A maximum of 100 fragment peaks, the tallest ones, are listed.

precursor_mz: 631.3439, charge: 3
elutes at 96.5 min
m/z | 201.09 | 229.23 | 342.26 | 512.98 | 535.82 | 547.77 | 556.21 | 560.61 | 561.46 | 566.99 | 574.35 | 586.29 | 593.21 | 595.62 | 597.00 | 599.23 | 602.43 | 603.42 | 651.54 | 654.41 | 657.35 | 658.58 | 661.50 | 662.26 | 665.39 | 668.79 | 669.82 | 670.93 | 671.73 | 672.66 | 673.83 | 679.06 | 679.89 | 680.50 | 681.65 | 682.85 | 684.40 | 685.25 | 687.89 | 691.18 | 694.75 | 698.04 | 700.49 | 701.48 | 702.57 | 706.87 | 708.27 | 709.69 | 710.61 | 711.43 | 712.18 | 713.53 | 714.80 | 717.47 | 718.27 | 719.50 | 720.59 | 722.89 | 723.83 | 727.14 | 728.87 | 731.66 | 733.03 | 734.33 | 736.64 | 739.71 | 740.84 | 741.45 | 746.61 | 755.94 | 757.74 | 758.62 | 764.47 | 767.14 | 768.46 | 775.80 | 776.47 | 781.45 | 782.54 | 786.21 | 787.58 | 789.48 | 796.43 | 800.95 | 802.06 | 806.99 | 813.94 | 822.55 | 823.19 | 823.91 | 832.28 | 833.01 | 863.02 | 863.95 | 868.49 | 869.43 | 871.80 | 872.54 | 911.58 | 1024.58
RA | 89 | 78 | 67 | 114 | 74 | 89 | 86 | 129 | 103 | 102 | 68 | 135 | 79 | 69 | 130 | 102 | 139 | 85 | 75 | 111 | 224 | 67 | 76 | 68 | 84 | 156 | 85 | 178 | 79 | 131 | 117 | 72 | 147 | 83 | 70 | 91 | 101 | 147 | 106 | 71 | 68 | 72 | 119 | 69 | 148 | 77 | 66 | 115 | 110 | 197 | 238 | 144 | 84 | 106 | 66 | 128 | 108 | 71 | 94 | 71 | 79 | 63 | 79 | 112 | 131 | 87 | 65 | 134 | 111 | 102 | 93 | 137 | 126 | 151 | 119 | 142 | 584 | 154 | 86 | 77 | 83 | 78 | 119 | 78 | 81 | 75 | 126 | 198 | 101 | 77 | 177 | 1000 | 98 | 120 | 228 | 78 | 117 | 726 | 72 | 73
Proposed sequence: DLLEKTPNISAKLGYVM 99%
Modified residues: none; Molecular formula: C85H142N20O26S; Calculated monoisotopic mass: 1891.0125 Da; Intensity explained: 15%; Protein: Uroporphyrinogen decarboxylase (hem12, Q9USJ5); Location: 112-128; Species: Schizosaccharomyces pombe; Neutral mass: 1891.010 Da; Residues whose order the peaks leave open: D1-L2, P7-N8, A11-Y15, V16-M17
Marked peaks:
781.45 → y7
868.49 → y8
597.00 → y11 2+
711.43 → y13 2+
229.23 → b2
342.26 → b3
599.23 → b5
700.49 → b6
911.58 → b8
1024.58 → b9
512.98 → b9 2+
556.21 → b10 2+
822.55 → b15 2+
201.09 → a2
701.48 → b6 isotope
782.54 → y7 isotope
869.43 → y8 isotope

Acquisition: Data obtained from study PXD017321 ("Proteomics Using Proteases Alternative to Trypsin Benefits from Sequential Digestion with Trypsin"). Source species: Schizosaccharomyces pombe OY26. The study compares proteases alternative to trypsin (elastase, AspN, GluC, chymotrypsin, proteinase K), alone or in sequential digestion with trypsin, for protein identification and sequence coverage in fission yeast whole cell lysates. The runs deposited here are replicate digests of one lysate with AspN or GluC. Experimental condition: strain: oy26; material: whole cell lysate; extract: in-gel digest with AspN. Protease used: Asp-N. Fragmentation was carried out by CID, with LTQ Orbitrap Elite as the instrument. Expect fragment mass errors of up to 0.5 m/z.